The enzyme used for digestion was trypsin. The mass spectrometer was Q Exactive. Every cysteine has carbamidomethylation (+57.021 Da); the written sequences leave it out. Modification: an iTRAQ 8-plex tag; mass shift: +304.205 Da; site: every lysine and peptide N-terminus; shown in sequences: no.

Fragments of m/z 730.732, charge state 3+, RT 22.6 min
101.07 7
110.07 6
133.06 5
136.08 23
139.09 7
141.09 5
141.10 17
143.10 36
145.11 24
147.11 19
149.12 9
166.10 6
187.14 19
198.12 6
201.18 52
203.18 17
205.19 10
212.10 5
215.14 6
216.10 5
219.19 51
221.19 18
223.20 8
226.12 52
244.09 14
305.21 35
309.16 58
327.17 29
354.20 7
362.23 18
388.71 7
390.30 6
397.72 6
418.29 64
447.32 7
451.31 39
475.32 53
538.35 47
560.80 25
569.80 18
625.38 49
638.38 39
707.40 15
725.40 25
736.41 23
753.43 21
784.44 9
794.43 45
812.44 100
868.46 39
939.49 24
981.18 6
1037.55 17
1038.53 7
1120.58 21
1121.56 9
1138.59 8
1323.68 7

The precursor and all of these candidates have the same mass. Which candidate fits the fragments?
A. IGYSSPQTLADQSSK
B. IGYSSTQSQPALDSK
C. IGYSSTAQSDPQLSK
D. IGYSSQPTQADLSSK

The answer is IGYSSPQTLADQSSK, option A. Totals of matched b and y ions: 13 for A, 7 for B, 7 for C and 10 for D.

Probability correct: 0.99
Explained peaks: 101.07 imm(Q), 136.08 imm(Y), 187.14 internal-TL-CO, 215.14 internal-TL, 226.12 internal-PQ, 244.09 internal-DQ, 305.21 tag ion, 309.16 internal-PQT-H2O, 327.17 internal-PQT, 390.30 a1, 418.29 b1, 447.32 a2, 451.31 y1, 475.32 b2, 538.35 y2, 625.38 y3, 638.38 b3, 707.40 b4-H2O, 725.40 b4, 736.41 y4-NH3, 753.43 y4, 794.43 b5-H2O, 812.44 b5, 868.46 y5, 939.49 y6, 1037.55 b7, 1120.58 b8-H2O, 1121.56 b8-NH3, 1138.59 b8